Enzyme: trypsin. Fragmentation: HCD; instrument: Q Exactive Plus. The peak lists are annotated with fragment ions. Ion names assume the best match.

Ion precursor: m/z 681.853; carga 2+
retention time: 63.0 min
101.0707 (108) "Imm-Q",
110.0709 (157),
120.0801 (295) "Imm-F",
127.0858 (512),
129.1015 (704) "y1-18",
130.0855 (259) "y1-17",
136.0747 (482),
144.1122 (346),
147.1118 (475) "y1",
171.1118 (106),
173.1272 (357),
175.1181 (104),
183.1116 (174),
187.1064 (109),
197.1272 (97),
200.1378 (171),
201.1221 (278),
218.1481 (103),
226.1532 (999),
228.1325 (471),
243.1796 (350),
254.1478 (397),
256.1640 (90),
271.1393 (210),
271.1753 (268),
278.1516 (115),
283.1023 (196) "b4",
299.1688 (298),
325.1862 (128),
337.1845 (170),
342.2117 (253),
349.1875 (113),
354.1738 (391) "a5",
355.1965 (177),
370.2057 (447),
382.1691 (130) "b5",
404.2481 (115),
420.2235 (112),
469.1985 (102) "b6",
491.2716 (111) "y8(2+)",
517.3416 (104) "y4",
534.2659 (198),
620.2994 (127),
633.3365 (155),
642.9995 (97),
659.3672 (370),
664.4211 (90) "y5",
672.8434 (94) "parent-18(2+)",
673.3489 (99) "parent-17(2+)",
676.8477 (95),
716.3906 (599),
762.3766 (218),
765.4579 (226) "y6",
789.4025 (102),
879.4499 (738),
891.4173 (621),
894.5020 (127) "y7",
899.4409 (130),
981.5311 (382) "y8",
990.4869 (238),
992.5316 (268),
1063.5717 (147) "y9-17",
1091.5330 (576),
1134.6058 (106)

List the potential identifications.
(-17.03)-QGGGVSETFTIRK
Confidence: firm
Competing matches: none close

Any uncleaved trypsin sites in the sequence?
Yes, 1; the enzyme did not cut after R12.